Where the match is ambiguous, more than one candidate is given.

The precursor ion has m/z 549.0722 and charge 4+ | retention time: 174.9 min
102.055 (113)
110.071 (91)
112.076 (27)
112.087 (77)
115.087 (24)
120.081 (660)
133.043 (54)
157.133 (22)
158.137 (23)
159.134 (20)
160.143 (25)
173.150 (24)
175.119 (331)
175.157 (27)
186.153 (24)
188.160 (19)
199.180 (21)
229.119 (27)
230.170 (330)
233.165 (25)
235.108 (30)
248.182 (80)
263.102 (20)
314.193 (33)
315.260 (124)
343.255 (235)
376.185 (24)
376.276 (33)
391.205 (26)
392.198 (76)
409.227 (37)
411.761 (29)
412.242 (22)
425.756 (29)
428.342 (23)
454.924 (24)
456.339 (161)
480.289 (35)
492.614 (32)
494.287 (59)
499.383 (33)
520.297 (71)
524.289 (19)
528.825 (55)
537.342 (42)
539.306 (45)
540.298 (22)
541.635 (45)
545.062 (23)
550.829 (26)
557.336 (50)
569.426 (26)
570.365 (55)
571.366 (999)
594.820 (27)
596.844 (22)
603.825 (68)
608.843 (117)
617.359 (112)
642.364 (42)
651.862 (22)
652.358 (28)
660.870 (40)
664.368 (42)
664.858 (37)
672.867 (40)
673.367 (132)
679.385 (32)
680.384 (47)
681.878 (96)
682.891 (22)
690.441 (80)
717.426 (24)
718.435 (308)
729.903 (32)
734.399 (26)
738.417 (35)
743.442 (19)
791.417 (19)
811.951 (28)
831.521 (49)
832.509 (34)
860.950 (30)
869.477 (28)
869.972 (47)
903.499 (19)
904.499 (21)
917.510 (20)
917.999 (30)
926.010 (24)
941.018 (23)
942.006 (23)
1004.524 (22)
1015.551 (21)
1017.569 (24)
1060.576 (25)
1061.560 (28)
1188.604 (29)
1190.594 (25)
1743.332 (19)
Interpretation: [+229.1629]-LIDFLEC[+57.0215]GK[+229.1629]TNLRR, 0.99
PTMs: a TMT 6/10/11-plex tag on the N-terminus, carbamidomethylation on C7 and a TMT 6/10/11-plex tag on K9
Calculated mass: 2192.2505 Da
Precursor mass error: +4.2 ppm
Intensity explained: 70%
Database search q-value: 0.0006
Protein match: Probable ATP-dependent RNA helicase DDX5 (Ddx5, Q61656)
Location: 228-241
Measured neutral mass: 2192.260 Da
Residues the ladder does not order: G8-R13
Assigned peaks:
| m/z | ion |
|---|---|
| 102.055 | imm(E) |
| 112.087 | imm(R-NH3) |
| 120.081 | imm(F) |
| 133.043 | imm(C(cam)) |
| 175.119 | y1 |
| 229.119 | ID internal |
| 230.170 | cleaved tag |
| 235.108 | DF-CO internal |
| 263.102 | DF internal |
| 314.193 | y2-NH3 |
| 315.260 | a1 |
| 343.255 | b1 |
| 376.185 | IDF internal |
| 428.342 | a2 |
| 454.924 | y9 3+ |
| 456.339 | b2 |
| 492.614 | y10 3+ |
| 528.825 | y7-NH3 2+ |
| 537.342 | y7 2+ |
| 541.635 | y11 3+ |
| 571.366 | b3 |
| 608.843 | y8-NH3 2+ |
| 617.359 | y8 2+ |
| 642.364 | y5-NH3 |
| 672.867 | y9-H2O 2+ |
| 673.367 | y9-NH3 2+ |
| 681.878 | y9 2+ |
| 690.441 | a4 |
| 718.435 | b4 |
| 729.903 | y10-NH3 2+ |
| 738.417 | y10 2+ |
| 811.951 | y11 2+ |
| 831.521 | b5 |
| 860.950 | y12-NH3 2+ |
| 869.477 | y12 2+ |
| 869.972 | y12 2+ isotope |
| 917.510 | y13-NH3 2+ |
| 926.010 | y13 2+ |

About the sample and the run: Source organism: Mus musculus. 4xS1m aptamer RNA affinity pulldown from cryomilled lysates, RNase A elution, reduction/alkylation, trypsin digestion, C18 desalting, TMT 6plex labelling; nano-UPLC C18 180 min gradient, Orbitrap Elite data-dependent top-15 HCD. Sample details: strain: C3H/10T1/2; material: cell lysate; extract: 4xS1m aptamer RNA pulldown, RNase A eluate. For digestion, trypsin was used. The fragmentation method was HCD, and the measurements were made on LTQ Orbitrap Elite.